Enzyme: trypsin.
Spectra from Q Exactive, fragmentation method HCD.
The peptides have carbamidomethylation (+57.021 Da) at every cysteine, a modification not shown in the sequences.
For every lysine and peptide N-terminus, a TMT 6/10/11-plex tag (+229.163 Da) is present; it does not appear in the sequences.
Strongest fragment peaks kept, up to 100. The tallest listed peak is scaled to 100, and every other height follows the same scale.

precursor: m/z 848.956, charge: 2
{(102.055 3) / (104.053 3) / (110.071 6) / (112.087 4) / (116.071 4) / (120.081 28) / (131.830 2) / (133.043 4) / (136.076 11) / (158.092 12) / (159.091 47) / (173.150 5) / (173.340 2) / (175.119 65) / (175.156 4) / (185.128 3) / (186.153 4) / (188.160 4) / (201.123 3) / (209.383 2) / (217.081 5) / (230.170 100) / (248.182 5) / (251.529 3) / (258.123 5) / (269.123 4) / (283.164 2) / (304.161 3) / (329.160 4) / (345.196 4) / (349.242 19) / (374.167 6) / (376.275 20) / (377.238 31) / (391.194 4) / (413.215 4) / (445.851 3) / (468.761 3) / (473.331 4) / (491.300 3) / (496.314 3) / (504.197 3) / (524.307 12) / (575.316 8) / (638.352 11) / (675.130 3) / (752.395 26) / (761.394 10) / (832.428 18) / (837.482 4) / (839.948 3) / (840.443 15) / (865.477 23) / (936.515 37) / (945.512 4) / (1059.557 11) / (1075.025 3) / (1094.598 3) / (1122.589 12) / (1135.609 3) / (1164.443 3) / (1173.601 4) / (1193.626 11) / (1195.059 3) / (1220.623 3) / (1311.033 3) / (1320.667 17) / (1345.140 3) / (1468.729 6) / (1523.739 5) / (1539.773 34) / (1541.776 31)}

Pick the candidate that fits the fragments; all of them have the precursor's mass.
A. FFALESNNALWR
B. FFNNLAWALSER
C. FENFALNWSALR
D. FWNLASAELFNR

Choice B (FFNNLAWALSER).

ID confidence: 0.99
Interpreted peaks:
immonium E	102.06
immonium R-17	112.09
immonium F	120.08
y1-17	158.09
immonium W	159.09
y1	175.12
int LA	185.13
int LS	201.12
int SE	217.08
cleaved tag	230.17
int AW	258.12
y2	304.16
int AWA	329.16
a1	349.24
y3-17	374.17
b1	377.24
y3	391.19
int NNLA	413.22
a2	496.31
b2	524.31
y5	575.32
b3	638.35
b4	752.40
y6	761.39
y7	832.43
a5	837.48
prec-18^2+	839.95
prec-17^2+	840.44
b5	865.48
b6	936.52
y8	945.51
y9	1059.56
a7	1094.60
b7	1122.59
y10	1173.60
b8	1193.63
y11	1320.67